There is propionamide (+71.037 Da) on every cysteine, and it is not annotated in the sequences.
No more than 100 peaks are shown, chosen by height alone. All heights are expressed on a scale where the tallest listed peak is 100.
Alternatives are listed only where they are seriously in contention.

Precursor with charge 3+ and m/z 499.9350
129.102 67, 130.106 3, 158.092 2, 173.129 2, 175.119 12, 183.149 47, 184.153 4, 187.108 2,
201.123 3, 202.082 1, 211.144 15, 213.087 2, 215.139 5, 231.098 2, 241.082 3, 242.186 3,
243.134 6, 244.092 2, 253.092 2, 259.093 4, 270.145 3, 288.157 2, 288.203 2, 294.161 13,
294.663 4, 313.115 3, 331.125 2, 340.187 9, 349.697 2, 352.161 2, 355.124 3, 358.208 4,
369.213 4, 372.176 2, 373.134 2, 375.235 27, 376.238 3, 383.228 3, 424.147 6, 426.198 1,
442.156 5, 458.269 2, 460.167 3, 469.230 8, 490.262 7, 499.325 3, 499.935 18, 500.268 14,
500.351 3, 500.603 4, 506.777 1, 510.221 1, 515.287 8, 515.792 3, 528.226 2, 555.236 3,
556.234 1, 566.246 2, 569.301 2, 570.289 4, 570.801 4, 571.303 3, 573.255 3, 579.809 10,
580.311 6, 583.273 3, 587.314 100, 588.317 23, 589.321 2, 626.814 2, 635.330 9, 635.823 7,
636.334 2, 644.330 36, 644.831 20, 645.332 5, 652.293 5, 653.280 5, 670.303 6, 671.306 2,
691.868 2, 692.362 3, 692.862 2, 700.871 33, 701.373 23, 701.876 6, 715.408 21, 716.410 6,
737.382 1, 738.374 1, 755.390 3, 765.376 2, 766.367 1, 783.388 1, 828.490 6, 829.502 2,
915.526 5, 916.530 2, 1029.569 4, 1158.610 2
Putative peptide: PLEENSLKPDSLR
Certainty: 0.99
Close rivals: n/a
Modified residues: none | Share of listed intensity explained: 83% | Backbone bonds with an ion: 12 of 12 | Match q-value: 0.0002 | Neutral mass: 1496.783 Da | Order not fixed by the main ion series: none
Peak labels: [(158.092, "y1-NH3"), (173.129, "internal SL-CO"), (175.119, "y1"), (183.149, "a2"), (184.153, "a2 isotope"), (201.123, "internal SL"), (202.082, "internal NS"), (211.144, "b2"), (213.087, "internal PD"), (215.139, "internal LE-CO"), (231.098, "internal EE-CO"), (241.082, "internal EE-H2O"), (242.186, "internal LK"), (243.134, "internal LE"), (244.092, "internal EN"), (259.093, "internal EE"), (288.203, "y2"), (294.161, "y5++"), (294.663, "y5++ isotope"), (313.115, "internal ENS-H2O"), (331.125, "internal ENS"), (340.187, "b3"), (349.697, "y6-NH3++"), (355.124, "internal EEN-H2O"), (358.208, "y6++"), (372.176, "internal LEE"), (373.134, "internal EEN"), (375.235, "y3"), (376.238, "y3 isotope"), (458.269, "y8++"), (460.167, "internal EENS"), (469.230, "b4"), (490.262, "y4"), (499.935, "precursor+++"), (500.268, "precursor+++ isotope"), (500.603, "precursor+++ 2nd isotope"), (506.777, "y9-NH3++"), (515.287, "y9++"), (515.792, "y9++ isotope"), (566.246, "b5-NH3"), (569.301, "y5-H2O"), (570.289, "y5-NH3"), (570.801, "y10-H2O++"), (571.303, "y10-H2O++ isotope"), (579.809, "y10++"), (580.311, "y10++ isotope"), (583.273, "b5"), (587.314, "y5"), (588.317, "y5 isotope"), (589.321, "y5 2nd isotope"), (635.330, "y11-H2O++"), (635.823, "y11-NH3++"), (644.330, "y11++"), (644.831, "y11++ isotope"), (645.332, "y11++ 2nd isotope"), (652.293, "b6-H2O"), (653.280, "b6-NH3"), (670.303, "b6"), (671.306, "b6 isotope"), (691.868, "y12-H2O++"), (692.362, "y12-NH3++"), (692.862, "y12-NH3++ isotope"), (700.871, "y12++"), (701.373, "y12++ isotope"), (701.876, "y12++ 2nd isotope"), (715.408, "y6"), (716.410, "y6 isotope"), (755.390, "a7"), (765.376, "b7-H2O"), (766.367, "b7-NH3"), (783.388, "b7"), (828.490, "y7"), (915.526, "y8"), (916.530, "y8 isotope"), (1029.569, "y9"), (1158.610, "y10")]

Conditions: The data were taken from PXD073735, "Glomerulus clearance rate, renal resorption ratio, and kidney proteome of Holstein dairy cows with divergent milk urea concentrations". Material from Bos taurus was analysed. Conditions of this sample: strain: German Holstein; material: kidney cortex and medulla; medium: total mixed ration, 15% crude protein. The digest was prepared with trypsin. Instrument | Q Exactive HF.